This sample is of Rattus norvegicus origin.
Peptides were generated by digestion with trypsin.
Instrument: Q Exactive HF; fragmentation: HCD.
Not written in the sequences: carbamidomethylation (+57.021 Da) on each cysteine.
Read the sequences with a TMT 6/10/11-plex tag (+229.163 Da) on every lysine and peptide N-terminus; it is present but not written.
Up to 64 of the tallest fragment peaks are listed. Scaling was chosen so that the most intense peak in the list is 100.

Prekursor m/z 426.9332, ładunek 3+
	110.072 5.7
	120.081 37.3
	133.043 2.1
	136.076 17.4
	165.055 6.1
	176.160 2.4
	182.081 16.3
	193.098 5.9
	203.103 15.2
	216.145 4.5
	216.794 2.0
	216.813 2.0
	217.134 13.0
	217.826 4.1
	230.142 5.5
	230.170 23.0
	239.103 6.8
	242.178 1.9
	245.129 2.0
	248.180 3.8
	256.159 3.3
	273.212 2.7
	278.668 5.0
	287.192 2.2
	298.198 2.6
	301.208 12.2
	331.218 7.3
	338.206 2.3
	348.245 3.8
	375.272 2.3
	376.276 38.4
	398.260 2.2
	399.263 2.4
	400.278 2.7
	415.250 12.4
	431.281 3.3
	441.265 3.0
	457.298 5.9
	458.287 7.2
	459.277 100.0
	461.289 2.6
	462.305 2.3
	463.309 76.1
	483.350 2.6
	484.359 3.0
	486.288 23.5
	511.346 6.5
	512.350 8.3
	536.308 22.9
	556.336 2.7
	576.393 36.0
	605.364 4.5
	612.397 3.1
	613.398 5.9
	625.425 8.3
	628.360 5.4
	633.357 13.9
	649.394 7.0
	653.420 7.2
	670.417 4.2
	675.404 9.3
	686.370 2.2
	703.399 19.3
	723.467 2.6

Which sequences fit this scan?
TQPFISK 0.99

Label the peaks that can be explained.
376.276: y1 +K; 463.309: y2 +S; 576.393: y3 +I; 723.467: y4 +F; 331.218: b1 +T; 459.277: b2 +Q; 703.399: b4 +PF; 441.265: b2-H2O; 686.370: b4-NH3; 431.281: a2; 675.404: a4; 217.134: int(PF-CO); 245.129: int(PF); 120.081: immonium F; 230.170: tag ion